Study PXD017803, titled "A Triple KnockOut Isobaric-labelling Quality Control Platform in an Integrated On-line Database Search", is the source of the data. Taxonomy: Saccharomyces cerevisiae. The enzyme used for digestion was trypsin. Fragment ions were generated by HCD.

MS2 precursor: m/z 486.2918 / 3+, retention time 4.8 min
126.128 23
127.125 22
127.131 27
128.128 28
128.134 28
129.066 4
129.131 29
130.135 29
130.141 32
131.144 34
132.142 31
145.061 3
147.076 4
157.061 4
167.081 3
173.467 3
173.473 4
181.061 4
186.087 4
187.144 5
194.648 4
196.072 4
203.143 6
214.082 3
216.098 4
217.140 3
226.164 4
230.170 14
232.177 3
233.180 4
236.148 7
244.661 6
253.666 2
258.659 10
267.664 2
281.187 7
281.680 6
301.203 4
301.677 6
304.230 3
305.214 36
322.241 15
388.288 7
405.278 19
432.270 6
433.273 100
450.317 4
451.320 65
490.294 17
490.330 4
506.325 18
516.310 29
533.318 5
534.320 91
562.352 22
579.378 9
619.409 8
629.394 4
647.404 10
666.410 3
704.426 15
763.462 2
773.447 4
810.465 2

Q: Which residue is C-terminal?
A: Lysine, K.

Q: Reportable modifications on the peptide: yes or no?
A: Yes. Modification list: an iTRAQ 8-plex tag on the N-terminus and an iTRAQ 8-plex tag on K8.

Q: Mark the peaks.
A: 451.320 y1 +K[iTRAQ8plex] | 226.164 y1++ | 579.378 y2 +Q | 666.410 y3 +S | 810.465 y5 +GS | 433.273 b1 +[iTRAQ8plex]-Q | 534.320 b2 +T | 647.404 b3 +L | 704.426 b4 +G | 562.352 y2-NH3 | 281.680 y2-NH3++ | 516.310 b2-H2O | 629.394 b3-H2O | 773.447 b5-H2O | 405.278 a1 | 506.325 a2 | 619.409 a3 | 145.061 internal GS | 216.098 internal SQ | 305.214 intact tag

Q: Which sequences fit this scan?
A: [iTRAQ8plex]-QTLGSSQK[iTRAQ8plex], very strong, 99%

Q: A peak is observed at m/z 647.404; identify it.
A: Peak at m/z 647.404, assigned b3: the first 3 residues (QTL), charge 1+.

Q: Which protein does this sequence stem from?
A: ATP-dependent 6-phosphofructokinase subunit alpha (PFK1, P16861), residues 197 to 204.

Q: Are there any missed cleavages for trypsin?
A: Missed sites: 0.